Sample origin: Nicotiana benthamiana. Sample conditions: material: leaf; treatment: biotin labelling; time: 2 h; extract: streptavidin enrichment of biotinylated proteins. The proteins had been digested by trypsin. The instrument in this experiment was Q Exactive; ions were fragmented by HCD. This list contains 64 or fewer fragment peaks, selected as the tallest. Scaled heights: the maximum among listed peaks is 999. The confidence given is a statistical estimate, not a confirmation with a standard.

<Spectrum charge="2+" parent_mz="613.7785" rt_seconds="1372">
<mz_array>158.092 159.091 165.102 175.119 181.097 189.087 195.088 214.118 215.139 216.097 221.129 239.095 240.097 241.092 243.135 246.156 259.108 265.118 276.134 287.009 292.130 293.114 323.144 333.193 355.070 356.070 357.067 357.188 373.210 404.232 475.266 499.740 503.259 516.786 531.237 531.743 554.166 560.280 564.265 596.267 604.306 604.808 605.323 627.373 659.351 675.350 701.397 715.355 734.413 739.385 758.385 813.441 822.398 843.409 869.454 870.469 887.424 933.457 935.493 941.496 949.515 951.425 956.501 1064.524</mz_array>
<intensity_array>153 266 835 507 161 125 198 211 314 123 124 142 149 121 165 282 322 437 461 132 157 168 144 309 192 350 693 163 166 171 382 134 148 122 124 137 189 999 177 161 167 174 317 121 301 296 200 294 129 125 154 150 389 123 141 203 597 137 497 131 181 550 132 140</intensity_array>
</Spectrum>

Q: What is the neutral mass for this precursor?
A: In daltons, 1225.542, from (m/z − 1.00728) × 2.

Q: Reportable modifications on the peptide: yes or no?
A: Yes. What should be reported: oxidation on M4.

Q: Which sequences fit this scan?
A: FQEM(+15.99)AEAAWK
P(correct): 0.99

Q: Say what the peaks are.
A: 887.424 y8-CH4SO, 951.425 y8, 276.134 b2, 822.398 y7, 475.266 y4, 259.108 b2-NH3, 333.193 y2, 675.350 y6, 159.091 W immonium, 404.232 y3, 604.306 y5, 758.385 y7-CH4SO, 531.743 y9-H2O++ iso1, 531.237 y9-H2O++

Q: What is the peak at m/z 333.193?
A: The ion y2 accounts for m/z 333.193: the last 2 residues (WK), charge 1+.

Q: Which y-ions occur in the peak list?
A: y2, y3, y4, y5, y6, y7 and y8.

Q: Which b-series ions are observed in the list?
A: b2.

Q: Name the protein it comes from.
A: 5-epiaristolochene synthase (LOC104222454, A0A1U7WBF8, Nicotiana sylvestris), residues 480 to 489 (shared; other genes: 5).